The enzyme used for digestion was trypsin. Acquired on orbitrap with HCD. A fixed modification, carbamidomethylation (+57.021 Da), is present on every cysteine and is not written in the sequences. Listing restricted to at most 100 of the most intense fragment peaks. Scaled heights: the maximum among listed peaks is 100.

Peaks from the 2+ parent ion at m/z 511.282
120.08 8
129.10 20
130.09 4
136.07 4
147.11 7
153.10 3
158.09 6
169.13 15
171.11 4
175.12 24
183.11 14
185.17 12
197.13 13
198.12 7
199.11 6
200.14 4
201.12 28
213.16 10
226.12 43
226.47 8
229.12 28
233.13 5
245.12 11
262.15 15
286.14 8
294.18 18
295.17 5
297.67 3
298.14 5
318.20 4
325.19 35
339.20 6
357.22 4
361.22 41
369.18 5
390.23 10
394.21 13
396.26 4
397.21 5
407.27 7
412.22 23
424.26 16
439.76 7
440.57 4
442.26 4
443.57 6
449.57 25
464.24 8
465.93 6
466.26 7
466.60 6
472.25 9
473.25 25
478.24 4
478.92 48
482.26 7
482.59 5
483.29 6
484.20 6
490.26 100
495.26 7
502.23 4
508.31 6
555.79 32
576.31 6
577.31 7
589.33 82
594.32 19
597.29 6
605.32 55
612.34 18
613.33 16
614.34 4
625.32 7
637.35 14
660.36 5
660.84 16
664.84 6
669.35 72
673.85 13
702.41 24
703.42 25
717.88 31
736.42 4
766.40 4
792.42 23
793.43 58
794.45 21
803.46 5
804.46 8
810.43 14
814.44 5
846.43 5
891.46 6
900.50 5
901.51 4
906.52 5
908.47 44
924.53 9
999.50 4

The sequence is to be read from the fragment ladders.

Precursor (2+) at m/z 511.282: neutral mass 1020.549 Da.

y series read C-terminus first; origin at water plus a proton (19.018):
y1 147.11: +128.09 = K
y2 294.18: +147.07 = F
y3 407.27: +113.09 = L/I
y4 508.31: +101.04 = T
y5 637.35: +129.04 = E
y6 736.42: +99.07 = V
y8 908.47: +172.05 = a mass that would fit D + G
Subtract the last y ion from the whole peptide (MH+): 113.09 = L/I

b series read N-terminus first; origin at a proton (1.007):
b2 229.12: +228.11 = a mass that would fit D + L/I, or E + V, or M + P
b3 286.14: +57.02 = G

The complement of y 908.47 lies 115.03 from b 229.12: D

IDGVETIFK, calculated mass 1020.549 Da, is the peptide that was matched. Note that the steps do not separate L from I.

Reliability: high, 99%
Annotated peaks: 908.47 y8; 229.12 b2; 201.12 a2; 129.10 y1-18; 294.18 y2; 637.35 y5; 120.08 imm. F; 286.14 b3; 147.11 y1; 407.27 y3; 508.31 y4; 597.29 b6-18; 736.42 y6; 130.09 y1-17